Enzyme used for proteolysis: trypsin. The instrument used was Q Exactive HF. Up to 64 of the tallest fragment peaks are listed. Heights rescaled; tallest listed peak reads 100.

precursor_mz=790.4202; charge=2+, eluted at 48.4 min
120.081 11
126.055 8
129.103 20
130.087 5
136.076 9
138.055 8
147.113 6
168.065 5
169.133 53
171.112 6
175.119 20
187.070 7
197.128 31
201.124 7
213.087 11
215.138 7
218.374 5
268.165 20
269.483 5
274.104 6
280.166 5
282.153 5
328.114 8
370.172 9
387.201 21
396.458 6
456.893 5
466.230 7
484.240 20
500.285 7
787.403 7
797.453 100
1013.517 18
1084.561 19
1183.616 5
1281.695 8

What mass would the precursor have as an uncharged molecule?
1578.826 Da, found by subtracting 1.00728 from the m/z and multiplying the difference by 2.

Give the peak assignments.
- y1, 175.12
- y3, 387.20
- y4, 500.29
- y7, 797.45
- y9, 1013.52
- y10, 1084.56
- y11, 1183.62
- b2, 187.07
- y3-NH3, 370.17
- int PV-CO, 169.13
- int VA, 171.11
- int PV, 197.13
- int VT, 201.12
- int DP, 213.09
- int TL, 215.14
- int PVA, 268.17
- int PVATD, 484.24

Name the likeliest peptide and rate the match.
ADIPVATDPVTLPDR
Chance of being right: 99%

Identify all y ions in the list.
y1, y3, y4, y7, y9, y10 and y11.

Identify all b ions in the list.
b2.

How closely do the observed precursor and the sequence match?
+0.3 ppm, based on a calculated m/z of 790.4199.

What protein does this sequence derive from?
proline--tRNA ligase (ALT_3502, A0AAN5YP34, Aspergillus lentulus), residues 7 to 21; it is shared, with other genes numbering 1.